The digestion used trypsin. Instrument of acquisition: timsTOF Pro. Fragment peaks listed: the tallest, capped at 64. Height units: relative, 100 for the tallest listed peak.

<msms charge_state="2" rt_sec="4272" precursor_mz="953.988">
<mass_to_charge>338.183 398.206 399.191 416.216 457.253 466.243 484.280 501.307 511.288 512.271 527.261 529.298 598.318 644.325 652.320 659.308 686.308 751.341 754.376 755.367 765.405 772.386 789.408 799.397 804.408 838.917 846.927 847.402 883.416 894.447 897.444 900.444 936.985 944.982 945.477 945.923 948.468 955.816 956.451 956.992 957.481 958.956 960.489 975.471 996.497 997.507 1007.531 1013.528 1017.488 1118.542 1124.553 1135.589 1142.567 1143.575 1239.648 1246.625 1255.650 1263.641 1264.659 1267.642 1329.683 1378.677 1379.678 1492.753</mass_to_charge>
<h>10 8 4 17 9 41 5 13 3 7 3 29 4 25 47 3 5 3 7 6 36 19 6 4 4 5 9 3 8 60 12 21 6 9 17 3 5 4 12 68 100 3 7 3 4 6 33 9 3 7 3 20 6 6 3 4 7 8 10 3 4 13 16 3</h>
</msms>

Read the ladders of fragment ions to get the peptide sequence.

With m/z 953.988 and charge 2+, the precursor has a neutral mass of 1905.961 Da.

y ions in order from the C-terminus, measured from water plus a proton (19.018):
y2 338.183: +319.165 = a gap that could be R + Y
y3 466.243: +128.060 = Q
y4 652.320: +186.077 = W
y5 765.405: +113.085 = L/I
y6 894.447: +129.042 = E
y7 1007.531: +113.084 = L/I
y8 1135.589: +128.058 = Q
y9 1263.641: +128.052 = Q
y10 1378.677: +115.036 = D
MH+ exceeds the last y ion by 528.29, corresponding to an unresolved gap

b ions, from the N-terminus, starting at a proton (1.007):
b ion 416.216: +415.209 = an unresolved gap
b ion 529.298: +113.082 = L/I
b ion 644.325: +115.027 = D
b ion 772.386: +128.061 = Q
b ion 900.444: +128.058 = Q
b ion 1013.528: +113.084 = L/I
b ion 1142.567: +129.039 = E
b ion 1255.650: +113.083 = L/I

So far the sequence reads {415.209}LDQQLELWQ{319.165}, with masses in place of the unread parts. Leu and Ile weigh the same, so both are written L.

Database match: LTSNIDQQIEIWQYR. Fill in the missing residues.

415.209: LTSN, 415.207 by calculation
319.165: YR, 319.164 by calculation
The whole peptide comes to 1905.958 Da, against 1905.961 measured.

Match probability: 0.99
What each peak is: 338.183: y2, 466.243: y3, 652.320: y4, 765.405: y5, 894.447: y6, 1007.531: y7, 1135.589: y8, 1263.641: y9, 1378.677: y10, 846.927: y13 2+, 897.444: y14 2+, 416.216: b4, 529.298: b5, 644.325: b6, 772.386: b7, 900.444: b8, 1013.528: b9, 1142.567: b10, 1255.650: b11, 1246.625: y9-NH3, 398.206: b4-H2O, 399.191: b4-NH3, 511.288: b5-H2O, 512.271: b5-NH3, 754.376: b7-H2O, 883.416: b8-NH3, 996.497: b9-NH3, 1124.553: b10-H2O, 501.307: a5, 944.982: parent-H2O 2+, 945.477: parent-NH3 2+, 484.280: internal QIEI, 1143.575: b10 M+1, 1379.678: y10 M+1